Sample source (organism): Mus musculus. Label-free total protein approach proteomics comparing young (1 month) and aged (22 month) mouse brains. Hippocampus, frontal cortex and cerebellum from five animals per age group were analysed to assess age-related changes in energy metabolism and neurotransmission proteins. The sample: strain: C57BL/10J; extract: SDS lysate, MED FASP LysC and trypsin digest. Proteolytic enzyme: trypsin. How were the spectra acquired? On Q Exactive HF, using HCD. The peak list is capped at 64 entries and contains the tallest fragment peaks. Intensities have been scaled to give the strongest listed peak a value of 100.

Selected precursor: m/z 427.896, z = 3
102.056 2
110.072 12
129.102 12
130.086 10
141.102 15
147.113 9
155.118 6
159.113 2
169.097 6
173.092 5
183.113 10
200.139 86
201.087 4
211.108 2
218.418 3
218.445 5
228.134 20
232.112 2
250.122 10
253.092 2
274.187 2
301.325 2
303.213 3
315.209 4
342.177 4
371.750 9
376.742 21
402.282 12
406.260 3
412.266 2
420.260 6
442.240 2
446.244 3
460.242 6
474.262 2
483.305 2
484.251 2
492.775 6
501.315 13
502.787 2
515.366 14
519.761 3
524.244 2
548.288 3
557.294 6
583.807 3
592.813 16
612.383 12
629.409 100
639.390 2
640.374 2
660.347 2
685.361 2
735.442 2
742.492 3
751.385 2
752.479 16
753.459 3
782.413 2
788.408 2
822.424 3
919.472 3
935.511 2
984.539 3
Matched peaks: y1 at 147.113; y2 at 250.122; y8 at 984.539; y8(2+) at 492.775; y9(2+) at 557.294; y10(2+) at 592.813; b2 at 169.097; b7 at 782.413; b8 at 919.472; b8(2+) at 460.242; y1-H2O at 129.102; y1-NH3 at 130.086; y2-H2O at 232.112; y9-H2O(2+) at 548.288; y10-H2O(2+) at 583.807; a2 at 141.102; imm. E at 102.056; imm. H at 110.072
Best candidate: PAETNLRHICK
How sure: 99%
Other contenders: none
Bonds covered: 7 of 10
Measured neutral mass: 1280.666 Da